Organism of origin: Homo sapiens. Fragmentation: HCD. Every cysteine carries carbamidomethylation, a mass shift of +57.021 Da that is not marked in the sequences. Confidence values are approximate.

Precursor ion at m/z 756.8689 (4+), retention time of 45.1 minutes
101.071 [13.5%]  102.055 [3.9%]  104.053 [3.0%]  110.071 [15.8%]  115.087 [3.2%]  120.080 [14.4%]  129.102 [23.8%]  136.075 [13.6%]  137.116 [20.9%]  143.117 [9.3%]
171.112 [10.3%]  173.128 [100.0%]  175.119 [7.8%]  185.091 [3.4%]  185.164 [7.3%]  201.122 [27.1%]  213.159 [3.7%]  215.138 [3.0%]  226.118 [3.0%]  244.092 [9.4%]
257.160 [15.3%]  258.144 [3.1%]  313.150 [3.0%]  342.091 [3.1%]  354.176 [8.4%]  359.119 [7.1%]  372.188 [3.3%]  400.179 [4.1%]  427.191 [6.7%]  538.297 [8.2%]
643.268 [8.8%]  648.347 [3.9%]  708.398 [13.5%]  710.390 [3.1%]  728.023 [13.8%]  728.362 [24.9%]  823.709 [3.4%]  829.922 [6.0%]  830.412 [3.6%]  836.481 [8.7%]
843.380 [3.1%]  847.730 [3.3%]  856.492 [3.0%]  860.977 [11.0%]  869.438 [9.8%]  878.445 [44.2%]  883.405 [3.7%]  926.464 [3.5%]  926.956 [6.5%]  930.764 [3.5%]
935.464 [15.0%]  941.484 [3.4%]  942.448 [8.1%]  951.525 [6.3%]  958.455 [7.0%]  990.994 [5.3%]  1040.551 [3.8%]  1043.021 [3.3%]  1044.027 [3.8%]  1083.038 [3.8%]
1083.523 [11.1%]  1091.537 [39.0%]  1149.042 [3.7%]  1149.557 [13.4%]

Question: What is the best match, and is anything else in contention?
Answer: SIGGGIDQDPSQNPFSEDKTDKGIYVTR
How sure: very strong

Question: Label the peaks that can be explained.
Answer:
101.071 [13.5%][imm(Q)]  102.055 [3.9%][imm(E)]  104.053 [3.0%][?]  110.071 [15.8%][?]  115.087 [3.2%][?]  120.080 [14.4%][imm(F)]  129.102 [23.8%][?]  136.075 [13.6%][imm(Y)]  137.116 [20.9%][?]  143.117 [9.3%][internal-IG-CO]
171.112 [10.3%][internal-IG]  173.128 [100.0%][a2+]  175.119 [7.8%][y1+]  185.091 [3.4%][internal-PS]  185.164 [7.3%][?]  201.122 [27.1%][b2+]  213.159 [3.7%][?]  215.138 [3.0%][?]  226.118 [3.0%][?]  244.092 [9.4%][internal-DQ]
257.160 [15.3%][?]  258.144 [3.1%][b3+]  313.150 [3.0%][internal-PSQ]  342.091 [3.1%][?]  354.176 [8.4%][b5-H2O+]  359.119 [7.1%][internal-DQD]  372.188 [3.3%][b5+]  400.179 [4.1%][?]  427.191 [6.7%][internal-PSQN]  538.297 [8.2%][y4+]
643.268 [8.8%][?]  648.347 [3.9%][y11++]  708.398 [13.5%][y6+]  710.390 [3.1%][?]  728.023 [13.8%][y19+++]  728.362 [24.9%][b8+]  823.709 [3.4%][?]  829.922 [6.0%][y14++]  830.412 [3.6%][?]  836.481 [8.7%][?]
843.380 [3.1%][b9+]  847.730 [3.3%][?]  856.492 [3.0%][?]  860.977 [11.0%][?]  869.438 [9.8%][y15-H2O++]  878.445 [44.2%][y15++]  883.405 [3.7%][?]  926.464 [3.5%][y16-H2O++]  926.956 [6.5%][y16-NH3++]  930.764 [3.5%][?]
935.464 [15.0%][y16++]  941.484 [3.4%][?]  942.448 [8.1%][?]  951.525 [6.3%][y8+]  958.455 [7.0%][?]  990.994 [5.3%][y17-NH3++]  1040.551 [3.8%][?]  1043.021 [3.3%][y18++]  1044.027 [3.8%][?]  1083.038 [3.8%][y19-NH3++]
1083.523 [11.1%][?]  1091.537 [39.0%][y19++]  1149.042 [3.7%][y20++]  1149.557 [13.4%][?]

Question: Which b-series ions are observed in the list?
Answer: b2, b3, b5, b8 and b9.

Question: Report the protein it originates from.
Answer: Tax1-binding protein 3 (TAX1BP3, O14907), residues 32 to 59.